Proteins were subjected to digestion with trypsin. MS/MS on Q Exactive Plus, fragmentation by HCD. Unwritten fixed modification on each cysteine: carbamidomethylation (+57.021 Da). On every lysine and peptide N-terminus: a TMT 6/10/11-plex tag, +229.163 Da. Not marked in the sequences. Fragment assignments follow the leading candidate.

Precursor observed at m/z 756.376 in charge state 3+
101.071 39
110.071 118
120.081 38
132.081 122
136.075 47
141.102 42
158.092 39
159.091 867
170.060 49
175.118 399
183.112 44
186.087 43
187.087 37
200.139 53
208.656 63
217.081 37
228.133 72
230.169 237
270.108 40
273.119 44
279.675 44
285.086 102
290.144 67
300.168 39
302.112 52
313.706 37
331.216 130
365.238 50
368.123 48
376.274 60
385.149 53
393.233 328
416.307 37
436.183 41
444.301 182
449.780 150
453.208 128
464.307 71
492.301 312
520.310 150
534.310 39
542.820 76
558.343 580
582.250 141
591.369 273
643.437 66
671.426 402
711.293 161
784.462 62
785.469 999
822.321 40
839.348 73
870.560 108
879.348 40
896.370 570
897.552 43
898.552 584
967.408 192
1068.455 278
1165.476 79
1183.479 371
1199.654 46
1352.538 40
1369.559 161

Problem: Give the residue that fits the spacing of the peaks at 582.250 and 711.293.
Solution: The two peaks differ by 129.043; this matches glutamate (E), residue mass 129.043.

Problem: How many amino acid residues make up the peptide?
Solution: It has 17 residues.

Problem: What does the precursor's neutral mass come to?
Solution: The m/z less the proton mass (1.00728), all multiplied by 3, is 2266.106 Da.

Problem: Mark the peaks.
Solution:
m/z 175.118: y_1 +R
m/z 290.144: y_2 +D
m/z 453.208: y_3 +Y
m/z 582.250: y_4 +E
m/z 711.293: y_5 +E
m/z 839.348: y_6 +Q
m/z 896.370: y_7 +G
m/z 967.408: y_8 +A
m/z 1068.455: y_9 +T
m/z 1183.479: y_10 +D
m/z 1369.559: y_11 +W
m/z 331.216: b_1 +T
m/z 444.301: b_2 +I
m/z 558.343: b_3 +N
m/z 671.426: b_4 +L
m/z 785.469: b_5 +N
m/z 898.552: b_6 +L
m/z 1199.654: b_8 +WD
m/z 158.092: y_1-NH3
m/z 273.119: y_2-NH3
m/z 436.183: y_3-NH3
m/z 822.321: y_6-NH3
m/z 879.348: y_7-NH3
m/z 1165.476: y_10-H2O
m/z 1352.538: y_11-NH3
m/z 416.307: a_2
m/z 870.560: a_6
m/z 186.087: internal GQ
m/z 200.139: internal IN-CO
m/z 217.081: internal DT
m/z 228.133: internal IN
m/z 300.168: internal LW
m/z 302.112: internal WD
m/z 101.071: imm(Q)
m/z 136.075: imm(Y)
m/z 159.091: imm(W)
m/z 230.169: whole tag

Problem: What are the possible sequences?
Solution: TINLNLWDTAGQEEYDR
Assignment confidence: high

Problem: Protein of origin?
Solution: Rho-related GTP-binding protein RhoG (RHOG, R4GMA6), residues 207 to 223.

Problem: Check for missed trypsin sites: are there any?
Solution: Zero missed sites.

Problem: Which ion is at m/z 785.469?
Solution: It is b_5 at m/z 785.469: the first 5 residues (TINLN), charge 1+.

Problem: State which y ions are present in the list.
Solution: y1, y2, y3, y4, y5, y6, y7, y8, y9, y10 and y11.